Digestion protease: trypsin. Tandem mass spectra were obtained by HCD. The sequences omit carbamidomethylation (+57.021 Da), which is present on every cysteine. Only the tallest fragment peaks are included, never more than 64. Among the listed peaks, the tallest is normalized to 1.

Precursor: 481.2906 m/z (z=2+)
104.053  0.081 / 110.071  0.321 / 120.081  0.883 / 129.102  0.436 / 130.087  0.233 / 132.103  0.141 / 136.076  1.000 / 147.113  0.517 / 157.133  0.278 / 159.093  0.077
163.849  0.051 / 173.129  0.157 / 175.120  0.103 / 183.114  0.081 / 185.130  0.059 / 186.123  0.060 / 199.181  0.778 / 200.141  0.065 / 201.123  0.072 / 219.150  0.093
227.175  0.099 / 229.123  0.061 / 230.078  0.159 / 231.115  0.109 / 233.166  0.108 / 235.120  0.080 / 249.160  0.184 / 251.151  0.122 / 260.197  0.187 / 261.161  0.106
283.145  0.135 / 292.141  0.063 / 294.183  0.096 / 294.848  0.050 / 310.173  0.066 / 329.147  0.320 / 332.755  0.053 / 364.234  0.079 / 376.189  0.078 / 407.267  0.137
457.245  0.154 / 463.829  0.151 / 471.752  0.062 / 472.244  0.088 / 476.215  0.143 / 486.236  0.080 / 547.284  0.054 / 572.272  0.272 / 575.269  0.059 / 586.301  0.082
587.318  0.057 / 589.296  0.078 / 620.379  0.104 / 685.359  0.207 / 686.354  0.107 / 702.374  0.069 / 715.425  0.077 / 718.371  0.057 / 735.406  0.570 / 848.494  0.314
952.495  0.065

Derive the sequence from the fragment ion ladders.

The precursor is at m/z 481.2906, its charge is 2+, and its neutral mass is 960.567 Da.

y series, C-terminal residue first, counted from water plus a proton (19.018):
y1 147.113: +128.095 = K
y2 260.197: +113.084 = L/I
y3 407.267: +147.070 = F
y5 620.379: +213.112 = a mass that would fit G + R, or N + V
y6 735.406: +115.027 = D
y7 848.494: +113.088 = L/I
The whole peptide (MH+) lies 113.08 above the last y ion, matching L/I

Partial sequence: LLD[213.112]FLK. L stands for leucine or isoleucine, which have the same mass.

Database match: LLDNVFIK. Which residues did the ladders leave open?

NV weighs 213.111, for the gap of 213.112.
The peptide's calculated mass is 960.564 Da.

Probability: 99%
Fragment ions: 147.11 y1; 260.20 y2; 407.27 y3; 620.38 y5; 735.41 y6; 848.49 y7; 227.18 b2; 129.10 y1-H2O; 130.09 y1-NH3; 718.37 y6-NH3; 685.36 b6-NH3; 199.18 a2; 329.15 internal DNV; 476.22 internal DNVF; 120.08 immonium F